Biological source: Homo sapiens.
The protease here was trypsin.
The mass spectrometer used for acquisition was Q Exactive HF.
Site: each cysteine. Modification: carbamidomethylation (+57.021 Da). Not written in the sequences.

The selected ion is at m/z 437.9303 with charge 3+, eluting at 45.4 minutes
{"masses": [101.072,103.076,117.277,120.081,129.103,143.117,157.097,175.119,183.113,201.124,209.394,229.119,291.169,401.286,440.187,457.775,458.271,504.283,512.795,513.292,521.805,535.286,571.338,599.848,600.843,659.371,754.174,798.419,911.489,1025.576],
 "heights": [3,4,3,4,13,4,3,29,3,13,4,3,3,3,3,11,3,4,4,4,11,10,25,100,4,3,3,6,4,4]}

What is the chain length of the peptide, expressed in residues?
Its length is 11 residues.

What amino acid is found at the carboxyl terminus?
R = arginine.

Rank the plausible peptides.
1. LGVQVREELLR: very high

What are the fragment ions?
m/z 101.072: immonium Q
m/z 129.103: int. GV-CO
m/z 143.117: a2
m/z 157.097: int. GV
m/z 175.119: y1
m/z 401.286: y3
m/z 457.775: y7++
m/z 504.283: b9-NH3++
m/z 512.795: b9++
m/z 513.292: y8-NH3++
m/z 521.805: y8++
m/z 571.338: y9++
m/z 599.848: y10++
m/z 659.371: y5
m/z 911.489: b8
m/z 1025.576: y8-NH3

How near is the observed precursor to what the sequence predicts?
Error in ppm: +1.6 (calculated m/z 437.9296).